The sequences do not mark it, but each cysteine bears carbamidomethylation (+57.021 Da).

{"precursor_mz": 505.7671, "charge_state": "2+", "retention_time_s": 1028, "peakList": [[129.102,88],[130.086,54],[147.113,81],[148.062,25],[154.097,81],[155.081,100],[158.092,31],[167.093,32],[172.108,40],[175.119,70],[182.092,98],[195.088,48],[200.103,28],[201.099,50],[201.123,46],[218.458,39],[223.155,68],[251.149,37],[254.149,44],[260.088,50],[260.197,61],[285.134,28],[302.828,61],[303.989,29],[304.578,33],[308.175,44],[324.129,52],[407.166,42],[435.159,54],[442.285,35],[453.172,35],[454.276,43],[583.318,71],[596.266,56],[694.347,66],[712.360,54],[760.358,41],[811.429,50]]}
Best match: QAVEEGHLK
Assignment confidence: very strong
Could also be: none close
Mods: none; Mass error: +0.4 ppm; Explained intensity: 45%; Cleavages seen: 6 of 8; Organism: Proteus mirabilis; Observed mass: 1009.520 Da; Order taken from the database: Q1-A2, G6-H7
Fragment annotation:
129.102: y1-H2O
130.086: y1-NH3
147.113: y1
172.108: a2
182.092: b2-H2O
200.103: b2
260.197: y2
324.129: internal EGH
453.172: internal EEGH
454.276: y4
583.318: y5
596.266: b6-H2O
694.347: y6-H2O
712.360: y6
811.429: y7

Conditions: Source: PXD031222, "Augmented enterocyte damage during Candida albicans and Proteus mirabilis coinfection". The study's record names Candida albicans and Proteus mirabilis HI4320. Recorded for this sample: strain: HI4320; medium: KBM cell culture medium; treatment: none (unconditioned medium); time: 5 h. Protein digestion was performed with trypsin. The mass spectrometer was Q Exactive HF.